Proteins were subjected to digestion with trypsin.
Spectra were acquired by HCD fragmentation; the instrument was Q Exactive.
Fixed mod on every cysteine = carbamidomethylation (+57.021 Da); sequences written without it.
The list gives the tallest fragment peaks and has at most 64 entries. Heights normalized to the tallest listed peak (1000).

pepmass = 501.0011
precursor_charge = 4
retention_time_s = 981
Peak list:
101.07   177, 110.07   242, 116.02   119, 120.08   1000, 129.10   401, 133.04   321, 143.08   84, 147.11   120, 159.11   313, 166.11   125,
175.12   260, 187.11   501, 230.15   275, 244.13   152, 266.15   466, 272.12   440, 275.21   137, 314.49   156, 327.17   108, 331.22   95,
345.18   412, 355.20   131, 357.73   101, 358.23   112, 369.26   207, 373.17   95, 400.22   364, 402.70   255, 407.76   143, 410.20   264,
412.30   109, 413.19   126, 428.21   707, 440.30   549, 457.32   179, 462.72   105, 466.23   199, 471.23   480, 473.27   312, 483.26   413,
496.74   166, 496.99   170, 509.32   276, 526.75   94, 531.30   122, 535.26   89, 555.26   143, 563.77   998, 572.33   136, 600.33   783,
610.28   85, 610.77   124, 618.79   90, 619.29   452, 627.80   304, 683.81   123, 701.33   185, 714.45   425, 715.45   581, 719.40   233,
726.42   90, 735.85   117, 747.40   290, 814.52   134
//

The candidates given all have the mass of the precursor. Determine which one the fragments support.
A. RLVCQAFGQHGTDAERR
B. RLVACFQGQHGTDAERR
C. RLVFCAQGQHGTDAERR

(B)
Ion matches (b and y): 12 for A, 17 for B and 14 for C.

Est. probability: 99%
Peak assignments: 101.07 immonium Q, 110.07 immonium H, 120.08 immonium F, 133.04 immonium C(cam), 166.11 y2^2, 175.12 y1, 266.15 y4^2, 314.49 y8^3, 331.22 y2, 369.26 b3, 402.70 y7^2, 412.30 a4, 440.30 b4, 462.72 y8-17^2, 471.23 y8^2, 496.74 precursor-17^4, 496.99 precursor-17^4 13C, 526.75 y9-17^2, 531.30 y4, 535.26 y9^2, 555.26 y10-17^2, 563.77 y10^2, 572.33 a5, 600.33 b5, 627.80 y11^2, 701.33 y12^2, 719.40 a6, 735.85 b13^2, 747.40 b6